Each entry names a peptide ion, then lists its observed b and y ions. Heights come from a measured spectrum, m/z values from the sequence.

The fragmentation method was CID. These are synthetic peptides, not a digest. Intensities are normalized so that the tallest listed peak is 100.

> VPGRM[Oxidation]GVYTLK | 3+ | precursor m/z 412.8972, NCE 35
569.3079, 100 (y(10)^2);
520.7815, 26 (y(9)^2);
357.1918, 3 (b(7)^2);
524.3079, 2 (y(4));
489.2473, 2 (b(9)^2);
197.1284, 1 (b(2));
545.7893, 1 (b(10)^2);
307.6576, 1 (b(6)^2);
147.1128, 1 (y(1));
279.1469, 1 (b(5)^2);
492.2708, 1 (y(8)^2);
438.7234, 1 (b(8)^2);
614.3079, 1 (b(6));
680.3978, 1 (y(6));
361.2445, 1 (y(3));
260.1969, 1 (y(2));
262.6576, 1 (y(4)^2);
312.1918, 1 (y(5)^2);
623.3763, 1 (y(5));
713.3763, 1 (b(7));
557.2864, 1 (b(5));
254.1499, 1 (b(3));
205.6292, 1 (b(4)^2);
827.4332, 1 (y(7));
977.4873, 1 (b(9));
181.1259, 1 (y(3)^2);
876.4396, 1 (b(8))

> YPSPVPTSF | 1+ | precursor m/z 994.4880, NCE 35
451.2187, 100 (y(4));
544.2766, 82 (b(5));
647.3399, 49 (y(6));
734.3719, 17 (y(7));
829.4091, 16 (b(8));
831.4247, 14 (y(8));
742.3770, 11 (b(7));
550.2871, 5 (y(5));
348.1554, 5 (b(3));
445.2082, 2 (b(4));
641.3293, 2 (b(6));
354.1660, 2 (y(3))

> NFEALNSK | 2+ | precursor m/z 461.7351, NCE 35
661.3515, 100 (y(6));
234.1448, 47 (y(2));
262.1186, 39 (b(2));
532.3090, 32 (y(5));
348.1878, 15 (y(3));
404.7136, 15 (y(7)^2);
391.1612, 13 (b(3));
575.2824, 5 (b(5));
808.4199, 3 (y(7));
776.3574, 3 (b(7));
331.1794, 2 (y(6)^2);
689.3253, 2 (b(6));
147.1128, 2 (y(1));
231.1396, 1 (y(4)^2);
462.1983, 1 (b(4))

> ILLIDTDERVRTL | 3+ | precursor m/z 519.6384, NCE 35
665.8699, 100 (y(11)^2);
609.3279, 17 (y(10)^2);
227.1754, 7 (b(2));
722.4119, 7 (y(12)^2);
552.7858, 6 (y(9)^2);
387.2350, 4 (y(6)^2);
340.2595, 2 (b(3));
444.7485, 2 (y(7)^2);
495.2724, 1 (y(8)^2);
784.4451, 1 (b(7));
453.3435, 1 (b(4));
568.3705, 1 (b(5));
488.3191, 1 (y(4));
713.4066, 1 (b(12)^2);
773.4628, 1 (y(6));
322.7137, 1 (y(5)^2);
535.2980, 1 (b(9)^2);
669.4182, 1 (b(6));
644.4202, 1 (y(5));
389.2507, 1 (y(3));
888.4897, 1 (y(7));
913.4877, 1 (b(8));
195.1290, 1 (y(3)^2);
233.1496, 1 (y(2))

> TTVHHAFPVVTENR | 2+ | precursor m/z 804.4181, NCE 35
1032.5472, 100 (y(9));
961.5101, 79 (y(8));
814.4418, 73 (y(7));
1169.6062, 70 (y(10));
653.8362, 38 (y(11)^2);
794.3944, 38 (b(7));
647.3260, 35 (b(6));
576.2889, 28 (b(5));
439.2299, 18 (b(4));
585.3067, 13 (y(10)^2);
703.3704, 11 (y(12)^2);
519.2521, 10 (y(4));
1319.6743, 10 (b(12));
289.1619, 9 (y(2));
1089.5840, 9 (b(10));
618.3206, 7 (y(5));
753.8942, 5 (y(13)^2);
990.5156, 5 (b(9));
717.3622, 4 (b(13)^2);
717.3890, 4 (y(6));
1306.6650, 3 (y(11));
1433.7172, 2 (b(13));
418.2045, 1 (y(3));
1190.6317, 1 (b(11));
302.1711, 1 (b(3));
1405.7335, 1 (y(12));
545.2957, 1 (b(10)^2);
446.2272, 1 (b(8)^2);
660.3408, 1 (b(12)^2);
891.4471, 1 (b(8));
481.2587, 1 (y(8)^2);
495.7614, 1 (b(9)^2);
516.7773, 1 (y(9)^2)

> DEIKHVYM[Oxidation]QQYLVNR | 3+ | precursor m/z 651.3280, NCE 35
664.3777, 100 (y(5));
501.3144, 68 (y(4));
388.2303, 38 (y(3));
665.3347, 38 (y(10)^2);
854.4536, 38 (y(13)^2);
615.8004, 36 (y(9)^2);
726.3348, 35 (b(11)^2);
792.4363, 33 (y(6));
722.3832, 27 (b(6));
733.8641, 27 (y(11)^2);
920.4948, 25 (y(7));
885.4465, 24 (b(7));
644.8032, 22 (b(10)^2);
534.2687, 19 (y(8)^2);
245.0768, 19 (b(2));
797.9116, 18 (y(12)^2);
623.3148, 14 (b(5));
580.7739, 13 (b(9)^2);
289.1619, 12 (y(2));
832.4111, 10 (b(13)^2);
358.1609, 10 (b(3));
516.7446, 9 (b(8)^2);
782.8768, 8 (b(12)^2);
1032.4819, 8 (b(8));
1067.5303, 7 (y(8));
443.2269, 5 (b(7)^2);
460.7511, 4 (y(7)^2);
1160.5405, 4 (b(9));
486.2558, 4 (b(4));
1230.5936, 2 (y(9));
332.6925, 2 (y(5)^2);
361.6952, 2 (b(6)^2);
312.1610, 1 (b(5)^2);
1288.5990, 1 (b(10));
396.7218, 1 (y(6)^2);
1451.6624, 1 (b(11));
243.6316, 1 (b(4)^2);
1466.7209, 1 (y(11));
1329.6620, 1 (y(10))

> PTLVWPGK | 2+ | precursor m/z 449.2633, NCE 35
699.4188, 100 (y(6));
586.3348, 47 (y(5));
301.1870, 43 (y(3));
487.2664, 39 (y(4));
800.4665, 39 (y(7));
199.1077, 26 (b(2));
411.2602, 18 (b(4));
597.3395, 13 (b(5));
312.1918, 12 (b(3));
751.4138, 6 (b(7));
204.1343, 4 (y(2));
147.1128, 4 (y(1));
694.3923, 2 (b(6));
400.7369, 1 (y(7)^2);
350.2130, 1 (y(6)^2);
244.1368, 1 (y(4)^2)

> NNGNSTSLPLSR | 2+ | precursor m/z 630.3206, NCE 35
472.2878, 100 (y(4));
585.3719, 30 (y(5));
860.4836, 22 (y(8));
672.4039, 21 (y(6));
773.4516, 20 (y(7));
1031.5480, 14 (y(10));
788.3533, 13 (b(8));
400.1575, 8 (b(4));
573.2991, 8 (y(11)^2);
974.5266, 7 (y(9));
487.1895, 6 (b(5));
588.2372, 5 (b(6));
262.1510, 4 (y(2));
229.0931, 4 (b(2));
998.4902, 3 (b(10));
1085.5222, 3 (b(11));
516.2776, 2 (y(10)^2);
675.2693, 2 (b(7));
375.2350, 2 (y(3));
286.1146, 2 (b(3));
1145.5909, 1 (y(11));
387.2294, 1 (y(7)^2)

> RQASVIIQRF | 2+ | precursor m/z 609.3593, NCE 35
655.3886, 100 (b(6));
768.4727, 100 (b(7));
526.8198, 85 (b(9)^2);
1061.6102, 74 (y(9));
896.5312, 61 (b(8));
933.5516, 44 (y(8));
542.3045, 36 (b(5));
862.5145, 19 (y(7));
563.3300, 18 (y(4));
676.4141, 18 (y(5));
775.4825, 11 (y(6));
450.2459, 10 (y(3));
443.2361, 8 (b(4));
322.1874, 8 (y(2));
285.1670, 7 (b(2));
328.1979, 7 (b(6)^2);
356.2041, 5 (b(3));
384.7400, 3 (b(7)^2);
448.7693, 3 (b(8)^2);
388.2449, 1 (y(6)^2);
531.3087, 1 (y(9)^2);
467.2794, 1 (y(8)^2);
1052.6323, 1 (b(9));
431.7609, 1 (y(7)^2);
271.6559, 1 (b(5)^2)